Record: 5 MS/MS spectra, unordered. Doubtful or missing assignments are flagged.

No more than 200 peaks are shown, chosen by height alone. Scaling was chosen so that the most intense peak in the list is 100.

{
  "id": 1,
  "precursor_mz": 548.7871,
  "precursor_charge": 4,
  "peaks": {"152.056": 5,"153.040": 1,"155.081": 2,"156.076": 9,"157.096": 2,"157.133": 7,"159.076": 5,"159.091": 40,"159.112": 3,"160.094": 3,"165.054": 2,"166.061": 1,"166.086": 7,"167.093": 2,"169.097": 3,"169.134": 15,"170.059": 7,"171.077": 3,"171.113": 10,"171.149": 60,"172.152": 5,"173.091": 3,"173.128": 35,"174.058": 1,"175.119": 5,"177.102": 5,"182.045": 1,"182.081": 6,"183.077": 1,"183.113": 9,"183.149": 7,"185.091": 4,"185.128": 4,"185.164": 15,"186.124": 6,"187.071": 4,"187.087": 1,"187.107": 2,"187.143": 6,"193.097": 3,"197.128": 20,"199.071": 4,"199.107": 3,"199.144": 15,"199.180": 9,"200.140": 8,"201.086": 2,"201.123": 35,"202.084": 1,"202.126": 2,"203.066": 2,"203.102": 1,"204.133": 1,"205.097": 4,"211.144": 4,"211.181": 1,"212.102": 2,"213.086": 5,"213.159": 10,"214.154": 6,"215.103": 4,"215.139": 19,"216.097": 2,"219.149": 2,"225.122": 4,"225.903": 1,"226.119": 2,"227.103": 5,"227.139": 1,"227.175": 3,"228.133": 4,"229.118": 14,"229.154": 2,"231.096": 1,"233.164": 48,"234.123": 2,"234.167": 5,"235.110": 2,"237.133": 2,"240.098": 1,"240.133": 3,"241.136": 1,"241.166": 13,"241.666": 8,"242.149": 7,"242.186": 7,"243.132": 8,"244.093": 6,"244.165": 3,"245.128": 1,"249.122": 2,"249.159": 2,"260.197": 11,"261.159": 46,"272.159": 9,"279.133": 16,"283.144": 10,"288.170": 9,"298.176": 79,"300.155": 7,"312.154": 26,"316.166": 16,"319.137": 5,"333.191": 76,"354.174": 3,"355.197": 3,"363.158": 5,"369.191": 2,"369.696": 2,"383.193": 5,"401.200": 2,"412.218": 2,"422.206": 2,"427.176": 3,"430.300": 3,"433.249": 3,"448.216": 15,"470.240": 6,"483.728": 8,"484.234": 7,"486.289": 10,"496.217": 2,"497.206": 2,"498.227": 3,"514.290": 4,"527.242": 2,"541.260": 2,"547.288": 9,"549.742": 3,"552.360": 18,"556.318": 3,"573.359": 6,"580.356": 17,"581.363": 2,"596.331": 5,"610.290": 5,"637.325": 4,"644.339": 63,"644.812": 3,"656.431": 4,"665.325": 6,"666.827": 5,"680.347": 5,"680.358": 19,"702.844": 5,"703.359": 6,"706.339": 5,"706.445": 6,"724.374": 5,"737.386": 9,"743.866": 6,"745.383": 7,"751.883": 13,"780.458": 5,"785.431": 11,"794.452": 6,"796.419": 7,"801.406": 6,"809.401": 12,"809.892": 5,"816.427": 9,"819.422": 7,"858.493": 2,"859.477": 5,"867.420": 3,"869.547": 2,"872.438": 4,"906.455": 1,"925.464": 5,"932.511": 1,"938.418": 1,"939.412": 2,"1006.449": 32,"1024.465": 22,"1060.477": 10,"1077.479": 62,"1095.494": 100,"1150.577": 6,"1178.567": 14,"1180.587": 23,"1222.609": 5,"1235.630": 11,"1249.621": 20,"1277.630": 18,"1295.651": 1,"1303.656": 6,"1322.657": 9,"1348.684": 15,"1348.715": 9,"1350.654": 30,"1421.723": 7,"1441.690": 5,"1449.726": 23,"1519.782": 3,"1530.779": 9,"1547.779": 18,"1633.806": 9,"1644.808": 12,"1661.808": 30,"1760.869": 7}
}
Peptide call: VVDSLQLTGTKPVATPVDWK + a calcium ion in place of two protons (+37.947 Da) (site open)
Certainty: weak, 40%
Interpreted peaks: imm. W (159.091), imm. W iso1 (160.094), a2 (171.149), a2 iso1 (172.152), b2 (199.144), y3-NH3 2+ (216.097), internal LTG (272.159), internal TPV (298.176), internal PVD (312.154), y2-NH3 (316.166), y2 (333.191), y3 (448.216), y5 (644.339), y18 3+ (665.325), b13-NH3 2+ (680.347), b14 2+ (724.374), y6 (745.383), y7 (816.427), b11 (1180.587), b12 (1277.630), b15-H2O (1530.779)

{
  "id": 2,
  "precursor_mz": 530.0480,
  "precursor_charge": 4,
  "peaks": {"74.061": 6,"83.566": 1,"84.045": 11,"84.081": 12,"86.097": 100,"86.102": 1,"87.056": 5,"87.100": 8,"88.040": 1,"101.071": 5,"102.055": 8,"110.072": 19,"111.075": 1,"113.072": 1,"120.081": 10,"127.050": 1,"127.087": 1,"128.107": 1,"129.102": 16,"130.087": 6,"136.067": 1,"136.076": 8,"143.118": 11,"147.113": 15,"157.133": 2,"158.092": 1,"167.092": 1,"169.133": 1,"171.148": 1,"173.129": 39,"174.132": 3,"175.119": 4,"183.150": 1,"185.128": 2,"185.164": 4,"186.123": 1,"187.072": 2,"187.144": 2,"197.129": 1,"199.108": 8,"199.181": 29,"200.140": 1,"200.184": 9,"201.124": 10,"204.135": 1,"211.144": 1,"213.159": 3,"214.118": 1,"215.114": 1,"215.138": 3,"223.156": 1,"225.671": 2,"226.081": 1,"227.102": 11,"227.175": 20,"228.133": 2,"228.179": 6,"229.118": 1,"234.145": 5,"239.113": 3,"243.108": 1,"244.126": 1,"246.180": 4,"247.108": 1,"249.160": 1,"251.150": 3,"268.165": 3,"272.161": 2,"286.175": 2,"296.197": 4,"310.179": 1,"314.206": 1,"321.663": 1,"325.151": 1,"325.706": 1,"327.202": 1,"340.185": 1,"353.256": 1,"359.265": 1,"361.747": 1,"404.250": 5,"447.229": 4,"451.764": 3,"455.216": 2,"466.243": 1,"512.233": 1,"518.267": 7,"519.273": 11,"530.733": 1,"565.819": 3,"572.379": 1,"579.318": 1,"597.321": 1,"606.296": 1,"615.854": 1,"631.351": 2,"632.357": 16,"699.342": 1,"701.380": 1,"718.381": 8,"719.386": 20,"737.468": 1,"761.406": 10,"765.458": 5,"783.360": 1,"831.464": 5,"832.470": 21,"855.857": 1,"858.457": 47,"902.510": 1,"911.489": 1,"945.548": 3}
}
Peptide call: [+57.0215]-LERPVIHIDQTGENVIVK
Certainty: very weak, 35%
Interpreted peaks: y1 2+ (74.061), imm. E-H2O (84.045), imm. K-NH3 (84.081), imm. L/I (86.097), imm. N (87.056), imm. L/I iso1 (87.100), imm. D (88.040), imm. Q (101.071), imm. E (102.055), imm. H (110.072), imm. H iso1 (111.075), y1-H2O (129.102), y1-NH3 (130.087), a1 (143.118), y1 (147.113), y2 (246.180), a2 (272.161), internal NVI (327.202), y3 (359.265), b7 2+ (451.764), b9 2+ (565.819), y5 (572.379), a6 (737.468), b6 (765.458), y15 2+ (831.464), b7 (902.510)

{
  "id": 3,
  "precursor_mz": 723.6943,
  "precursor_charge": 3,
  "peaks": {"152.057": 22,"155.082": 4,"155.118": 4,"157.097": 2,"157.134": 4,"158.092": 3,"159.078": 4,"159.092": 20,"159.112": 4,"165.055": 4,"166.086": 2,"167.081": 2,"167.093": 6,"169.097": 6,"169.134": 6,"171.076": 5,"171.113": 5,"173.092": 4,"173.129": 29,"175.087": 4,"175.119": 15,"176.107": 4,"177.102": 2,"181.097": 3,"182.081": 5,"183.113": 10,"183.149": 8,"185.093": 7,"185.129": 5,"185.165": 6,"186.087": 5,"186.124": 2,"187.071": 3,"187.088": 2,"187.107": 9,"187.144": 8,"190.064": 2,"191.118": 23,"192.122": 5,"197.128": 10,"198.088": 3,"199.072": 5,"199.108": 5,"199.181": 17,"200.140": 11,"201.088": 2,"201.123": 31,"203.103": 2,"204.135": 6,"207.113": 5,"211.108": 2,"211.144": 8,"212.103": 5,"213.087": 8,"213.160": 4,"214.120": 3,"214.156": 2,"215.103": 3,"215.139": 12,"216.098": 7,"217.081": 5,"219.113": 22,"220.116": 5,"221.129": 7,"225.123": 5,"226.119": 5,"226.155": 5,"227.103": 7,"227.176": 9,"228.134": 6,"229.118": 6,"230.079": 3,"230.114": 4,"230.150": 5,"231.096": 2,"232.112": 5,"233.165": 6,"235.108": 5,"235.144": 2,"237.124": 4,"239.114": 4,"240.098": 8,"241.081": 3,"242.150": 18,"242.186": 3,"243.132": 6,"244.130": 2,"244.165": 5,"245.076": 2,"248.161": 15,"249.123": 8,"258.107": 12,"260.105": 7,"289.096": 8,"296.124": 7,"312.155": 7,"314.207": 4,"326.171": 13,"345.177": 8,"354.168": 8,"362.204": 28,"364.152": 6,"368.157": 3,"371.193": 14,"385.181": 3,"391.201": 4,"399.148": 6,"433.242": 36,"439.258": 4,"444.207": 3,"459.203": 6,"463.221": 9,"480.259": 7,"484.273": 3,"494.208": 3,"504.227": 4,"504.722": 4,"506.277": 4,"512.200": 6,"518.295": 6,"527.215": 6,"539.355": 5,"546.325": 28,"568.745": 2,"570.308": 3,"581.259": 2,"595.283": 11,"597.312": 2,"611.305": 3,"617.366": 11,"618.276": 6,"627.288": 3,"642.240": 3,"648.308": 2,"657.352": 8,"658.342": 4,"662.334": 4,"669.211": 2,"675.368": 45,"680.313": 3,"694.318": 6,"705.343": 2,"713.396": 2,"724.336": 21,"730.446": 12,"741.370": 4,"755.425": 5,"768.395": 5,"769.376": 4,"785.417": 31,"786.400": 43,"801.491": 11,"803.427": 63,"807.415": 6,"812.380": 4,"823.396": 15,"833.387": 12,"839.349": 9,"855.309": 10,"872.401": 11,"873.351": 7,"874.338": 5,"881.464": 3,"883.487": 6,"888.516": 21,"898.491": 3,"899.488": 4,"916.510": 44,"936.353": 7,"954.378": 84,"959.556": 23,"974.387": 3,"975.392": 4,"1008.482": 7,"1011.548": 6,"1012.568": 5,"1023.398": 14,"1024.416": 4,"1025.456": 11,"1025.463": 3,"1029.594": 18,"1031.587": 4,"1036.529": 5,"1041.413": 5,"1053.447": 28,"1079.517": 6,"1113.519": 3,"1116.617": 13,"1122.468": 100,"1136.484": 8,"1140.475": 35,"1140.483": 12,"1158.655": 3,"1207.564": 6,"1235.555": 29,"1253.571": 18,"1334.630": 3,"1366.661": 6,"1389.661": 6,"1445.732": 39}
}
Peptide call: VSVH[+57.0215]DEDDVSLIQELANTK
Certainty: moderate, 70%
Interpreted peaks: internal LA-CO (157.134), internal AN-CO (158.092), a2 (159.112), b2-H2O (169.097), y3-NH3 2+ (173.092), internal SL-CO (173.129), internal SL-H2O (183.113), internal LA (185.129), internal AN (186.087), b2 (187.107), internal NT-H2O (198.088), internal LI-CO (199.181), internal SL (201.123), internal IQ-CO (214.156), internal DV (215.103), internal EL-CO (215.139), internal NT (216.098), internal DE-CO (217.081), internal EL-H2O (225.123), internal LI (227.176), internal QE-CO (230.114), y2-H2O (230.150), internal QE-H2O (240.098), internal IQ (242.150), internal EL (243.132), internal DE (245.076), y2 (248.161), internal QE (258.107), internal SLI (314.207), y3-NH3 (345.177), y3 (362.204), internal IQE (371.193), y4 (433.242), b4 (480.259), internal LIQE (484.273), y5 (546.325), b5 (595.283), b11-H2O 2+ (618.276), b11 2+ (627.288), y6-H2O (657.352), y6-NH3 (658.342), y6 (675.368), y7-H2O (785.417), y7-NH3 (786.400), y7 (803.427), b14 2+ (812.380), b7 (839.349), y8-H2O (898.491), y8-NH3 (899.488), y8 (916.510), b8 (954.378), y9-NH3 (1012.568), a9 (1025.456), y9 (1029.594), b9 (1053.447), y10 (1116.617), b10-H2O (1122.468), b10 (1140.483), b11-H2O (1235.555), b11 (1253.571), b12 (1366.661), y13 (1445.732)

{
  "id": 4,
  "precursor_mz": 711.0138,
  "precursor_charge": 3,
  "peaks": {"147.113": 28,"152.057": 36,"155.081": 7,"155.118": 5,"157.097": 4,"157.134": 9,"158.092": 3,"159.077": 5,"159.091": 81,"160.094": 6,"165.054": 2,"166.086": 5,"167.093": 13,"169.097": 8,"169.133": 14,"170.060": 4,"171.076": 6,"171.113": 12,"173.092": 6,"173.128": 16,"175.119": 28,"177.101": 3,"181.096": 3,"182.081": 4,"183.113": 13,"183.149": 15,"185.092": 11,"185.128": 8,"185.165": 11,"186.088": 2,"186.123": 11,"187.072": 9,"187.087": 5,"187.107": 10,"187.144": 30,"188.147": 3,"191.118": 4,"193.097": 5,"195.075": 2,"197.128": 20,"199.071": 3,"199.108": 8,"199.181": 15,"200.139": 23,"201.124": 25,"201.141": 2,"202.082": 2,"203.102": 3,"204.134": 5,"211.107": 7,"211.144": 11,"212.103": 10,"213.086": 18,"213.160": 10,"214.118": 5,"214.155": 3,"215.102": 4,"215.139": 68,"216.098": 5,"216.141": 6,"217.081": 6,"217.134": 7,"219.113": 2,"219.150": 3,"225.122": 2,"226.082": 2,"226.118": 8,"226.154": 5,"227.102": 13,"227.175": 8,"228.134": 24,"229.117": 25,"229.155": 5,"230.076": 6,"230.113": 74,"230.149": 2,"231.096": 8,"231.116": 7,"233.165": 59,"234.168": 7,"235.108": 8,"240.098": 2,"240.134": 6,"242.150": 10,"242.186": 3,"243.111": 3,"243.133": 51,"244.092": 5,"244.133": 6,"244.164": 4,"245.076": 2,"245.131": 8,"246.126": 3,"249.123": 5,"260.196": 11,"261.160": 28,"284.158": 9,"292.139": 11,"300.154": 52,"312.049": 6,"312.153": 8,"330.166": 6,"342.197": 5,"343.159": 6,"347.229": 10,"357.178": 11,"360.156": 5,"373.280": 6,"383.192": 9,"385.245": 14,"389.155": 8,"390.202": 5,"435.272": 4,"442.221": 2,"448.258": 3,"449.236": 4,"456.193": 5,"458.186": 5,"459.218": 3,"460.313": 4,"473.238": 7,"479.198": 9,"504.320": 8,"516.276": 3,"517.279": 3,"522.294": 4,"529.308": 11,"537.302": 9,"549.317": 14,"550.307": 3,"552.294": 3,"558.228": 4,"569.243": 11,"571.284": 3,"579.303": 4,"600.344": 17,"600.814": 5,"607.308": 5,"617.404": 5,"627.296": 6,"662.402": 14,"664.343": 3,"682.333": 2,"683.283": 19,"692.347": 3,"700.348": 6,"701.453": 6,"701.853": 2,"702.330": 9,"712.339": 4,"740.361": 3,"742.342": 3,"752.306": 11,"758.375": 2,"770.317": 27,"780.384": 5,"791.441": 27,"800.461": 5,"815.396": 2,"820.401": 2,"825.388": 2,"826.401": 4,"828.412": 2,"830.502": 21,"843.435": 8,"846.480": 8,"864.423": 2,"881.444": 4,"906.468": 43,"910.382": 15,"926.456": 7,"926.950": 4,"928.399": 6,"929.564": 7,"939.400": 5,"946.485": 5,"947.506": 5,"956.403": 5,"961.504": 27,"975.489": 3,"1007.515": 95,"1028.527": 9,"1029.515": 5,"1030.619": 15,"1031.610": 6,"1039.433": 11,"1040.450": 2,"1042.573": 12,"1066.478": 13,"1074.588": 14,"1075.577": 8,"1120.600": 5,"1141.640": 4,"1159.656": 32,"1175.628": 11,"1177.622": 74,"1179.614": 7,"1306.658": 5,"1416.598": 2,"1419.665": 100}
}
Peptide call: [+57.0215]-HPNYNSWTLDNDIMLIK
Certainty: weak, 55%
Could also be: H[+57.0215]PNYNSWTLDNDIMLIK - very weak, 15%
The peaks do not settle the modification site.
Interpreted peaks (best match): y1 (147.113), imm. W (159.091), imm. W iso1 (160.094), a1 (167.093), y3 2+ (187.144), y2-H2O (242.186), y2 (260.196), b2 (292.139), y3 (373.280), b3-NH3 (389.155), y4 (504.320), b4 (569.243), y5 (617.404), b5 (683.283), b6-H2O (752.306), b6 (770.317), y7 (846.480), a7 (928.399), b7 (956.403), y8 (961.504), b8-H2O (1039.433), y9 (1074.588), y10 (1175.628)

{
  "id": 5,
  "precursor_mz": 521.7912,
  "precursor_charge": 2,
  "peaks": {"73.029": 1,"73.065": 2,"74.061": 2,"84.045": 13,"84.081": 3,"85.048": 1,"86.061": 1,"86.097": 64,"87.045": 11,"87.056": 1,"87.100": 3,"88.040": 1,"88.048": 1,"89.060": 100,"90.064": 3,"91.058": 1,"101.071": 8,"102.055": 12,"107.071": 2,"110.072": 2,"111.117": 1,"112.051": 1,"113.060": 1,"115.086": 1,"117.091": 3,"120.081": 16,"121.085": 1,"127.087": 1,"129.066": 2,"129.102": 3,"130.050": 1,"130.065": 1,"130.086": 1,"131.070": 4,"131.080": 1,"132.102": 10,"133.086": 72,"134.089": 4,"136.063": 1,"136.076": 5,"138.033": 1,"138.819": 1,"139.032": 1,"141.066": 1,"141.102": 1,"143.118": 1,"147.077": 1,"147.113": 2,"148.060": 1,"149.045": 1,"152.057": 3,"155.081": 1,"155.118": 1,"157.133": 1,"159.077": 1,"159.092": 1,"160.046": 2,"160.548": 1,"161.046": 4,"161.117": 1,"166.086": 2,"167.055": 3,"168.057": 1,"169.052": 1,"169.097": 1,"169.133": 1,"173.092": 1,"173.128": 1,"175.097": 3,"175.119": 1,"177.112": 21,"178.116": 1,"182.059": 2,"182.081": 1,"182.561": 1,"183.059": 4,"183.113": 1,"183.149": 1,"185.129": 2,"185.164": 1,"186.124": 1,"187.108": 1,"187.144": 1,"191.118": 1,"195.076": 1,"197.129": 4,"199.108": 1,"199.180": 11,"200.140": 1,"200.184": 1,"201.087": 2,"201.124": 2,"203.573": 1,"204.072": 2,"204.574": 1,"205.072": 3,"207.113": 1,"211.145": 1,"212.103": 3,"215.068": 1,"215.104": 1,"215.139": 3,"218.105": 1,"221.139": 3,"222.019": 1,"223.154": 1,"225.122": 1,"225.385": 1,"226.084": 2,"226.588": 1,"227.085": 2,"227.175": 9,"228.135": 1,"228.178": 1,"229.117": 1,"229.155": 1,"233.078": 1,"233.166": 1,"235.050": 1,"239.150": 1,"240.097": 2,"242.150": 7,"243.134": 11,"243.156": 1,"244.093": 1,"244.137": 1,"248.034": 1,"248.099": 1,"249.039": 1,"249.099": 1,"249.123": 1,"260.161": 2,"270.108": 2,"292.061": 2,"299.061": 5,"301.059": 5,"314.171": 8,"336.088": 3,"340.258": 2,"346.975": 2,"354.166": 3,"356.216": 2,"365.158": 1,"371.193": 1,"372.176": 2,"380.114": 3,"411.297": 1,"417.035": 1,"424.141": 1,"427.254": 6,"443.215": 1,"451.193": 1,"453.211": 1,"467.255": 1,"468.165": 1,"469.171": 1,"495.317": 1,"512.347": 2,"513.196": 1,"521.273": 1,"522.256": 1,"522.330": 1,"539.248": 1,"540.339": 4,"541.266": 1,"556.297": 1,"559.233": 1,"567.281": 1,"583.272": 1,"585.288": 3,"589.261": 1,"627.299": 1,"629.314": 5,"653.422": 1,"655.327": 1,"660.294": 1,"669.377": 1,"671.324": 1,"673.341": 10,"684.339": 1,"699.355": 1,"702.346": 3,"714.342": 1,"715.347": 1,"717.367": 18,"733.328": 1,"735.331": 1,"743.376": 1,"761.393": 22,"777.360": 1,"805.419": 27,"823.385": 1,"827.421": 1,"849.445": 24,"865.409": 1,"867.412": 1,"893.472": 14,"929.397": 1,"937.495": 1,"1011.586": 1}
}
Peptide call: unassigned

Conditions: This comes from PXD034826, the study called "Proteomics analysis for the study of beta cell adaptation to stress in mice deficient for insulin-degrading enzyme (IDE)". Sample organism: Mus musculus. enzyme=trypsin. MS/MS acquired on timsTOF. Processing: isotope clusters collapsed and converted to charge 1; other peaks left as measured.